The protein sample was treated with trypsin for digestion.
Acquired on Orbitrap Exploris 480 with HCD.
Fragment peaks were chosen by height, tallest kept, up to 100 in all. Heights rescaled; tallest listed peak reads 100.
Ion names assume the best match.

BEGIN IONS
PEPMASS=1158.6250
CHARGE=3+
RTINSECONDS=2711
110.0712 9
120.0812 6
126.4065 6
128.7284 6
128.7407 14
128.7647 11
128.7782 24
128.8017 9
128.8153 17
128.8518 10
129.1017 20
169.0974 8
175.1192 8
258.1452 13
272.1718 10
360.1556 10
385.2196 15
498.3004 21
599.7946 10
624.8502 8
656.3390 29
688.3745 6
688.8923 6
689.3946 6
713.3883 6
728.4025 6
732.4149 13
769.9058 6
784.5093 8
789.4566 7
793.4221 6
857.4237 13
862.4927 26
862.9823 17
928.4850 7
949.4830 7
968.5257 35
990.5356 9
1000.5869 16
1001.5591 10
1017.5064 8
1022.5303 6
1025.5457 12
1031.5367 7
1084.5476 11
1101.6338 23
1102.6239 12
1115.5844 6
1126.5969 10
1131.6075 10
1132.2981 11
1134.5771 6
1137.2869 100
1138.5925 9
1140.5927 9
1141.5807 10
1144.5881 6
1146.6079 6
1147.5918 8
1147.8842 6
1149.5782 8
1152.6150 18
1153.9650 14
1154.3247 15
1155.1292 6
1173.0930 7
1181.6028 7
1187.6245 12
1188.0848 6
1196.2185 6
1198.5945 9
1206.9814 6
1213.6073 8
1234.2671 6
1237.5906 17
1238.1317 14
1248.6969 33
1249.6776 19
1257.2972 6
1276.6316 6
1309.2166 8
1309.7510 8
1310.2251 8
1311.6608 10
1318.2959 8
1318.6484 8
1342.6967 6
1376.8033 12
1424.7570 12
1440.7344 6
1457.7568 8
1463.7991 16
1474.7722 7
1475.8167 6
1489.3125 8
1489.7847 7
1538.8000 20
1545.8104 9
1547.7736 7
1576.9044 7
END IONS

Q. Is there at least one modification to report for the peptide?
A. Yes, it is modified: oxidation on M6.

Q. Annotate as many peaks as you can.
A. 120.0812 [Imm-F]; 175.1192 [y1]; 272.1718 [y2]; 360.1556 [int PDF]; 385.2196 [b3]; 498.3004 [b4]; 599.7946 [b10^2+]; 624.8502 [y11^2+]; 656.3390 [b11^2+]; 688.8923 [y12^2+]; 689.3946 [y12^2+ iso1]; 732.4149 [y13^2+]; 769.9058 [b13^2+]; 784.5093 [y7]; 793.4221 [b7-CH4SO]; 857.4237 [b7]; 862.4927 [y15^2+]; 949.4830 [b16^2+]; 968.5257 [y17^2+]; 1000.5869 [y9]; 1025.5457 [y18^2+]; 1084.5476 [b9]; 1101.6338 [y10]; 1137.2869 [precursor-CH4SO^3+]; 1152.6150 [precursor-H2O^3+]; 1198.5945 [b10]; 1248.6969 [y11]; 1309.2166 [y23^2+]; 1311.6608 [b11]; 1376.8033 [y12]; 1424.7570 [b12]; 1463.7991 [y13]; 1538.8000 [b13]; 1576.9044 [y14]

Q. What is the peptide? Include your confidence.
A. RLDIPM(ox)DQVNLLNPDFLSKFTSETGKILPR
Probability: 99%
Also possible: none found